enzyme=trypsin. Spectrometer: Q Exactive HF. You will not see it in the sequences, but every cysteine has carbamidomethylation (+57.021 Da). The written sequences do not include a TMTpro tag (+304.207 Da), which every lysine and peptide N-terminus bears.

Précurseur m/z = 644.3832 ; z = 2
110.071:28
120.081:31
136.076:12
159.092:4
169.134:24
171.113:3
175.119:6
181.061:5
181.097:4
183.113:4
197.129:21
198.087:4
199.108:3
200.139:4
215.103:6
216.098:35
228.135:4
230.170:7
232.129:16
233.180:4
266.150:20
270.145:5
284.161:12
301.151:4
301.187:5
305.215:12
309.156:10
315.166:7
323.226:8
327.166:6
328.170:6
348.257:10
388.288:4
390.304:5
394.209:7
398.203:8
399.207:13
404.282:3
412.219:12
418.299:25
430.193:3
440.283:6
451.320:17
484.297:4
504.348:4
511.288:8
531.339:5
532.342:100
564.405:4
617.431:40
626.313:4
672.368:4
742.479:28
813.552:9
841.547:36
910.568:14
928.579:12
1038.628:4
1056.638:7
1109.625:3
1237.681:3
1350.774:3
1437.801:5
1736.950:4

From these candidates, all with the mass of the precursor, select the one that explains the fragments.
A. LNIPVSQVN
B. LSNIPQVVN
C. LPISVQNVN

(A)

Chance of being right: 0.99
Marked peaks:
| m/z | ion |
|---|---|
| 532.342 | b(2) |
| 617.431 | a(3) |
| 841.547 | b(5) |
| 216.098 | SQ internal |
| 742.479 | b(4) |
| 418.299 | b(1) |
| 169.134 | PV-CO internal |
| 197.129 | PV internal |
| 266.150 | PVS-H2O internal |
| 232.129 | y(2) |
| 910.568 | b(6)-H2O |
| 284.161 | PVS internal |
| 305.215 | cleaved tag |
| 412.219 | PVSQ internal |
| 928.579 | b(6) |
| 813.552 | a(5) |
| 511.288 | PVSQV internal |
| 1056.638 | b(7) |
| 315.166 | VSQ internal |
| 215.103 | y(2)-NH3 |
| 390.304 | a(1) |
| 1038.628 | b(7)-H2O |
| 200.139 | NI-CO internal |
| 504.348 | a(2) |
| 198.087 | SQ-H2O internal |
| 228.135 | NI internal |
| 626.313 | y(6)-NH3 |
| 430.193 | y(4)-NH3 |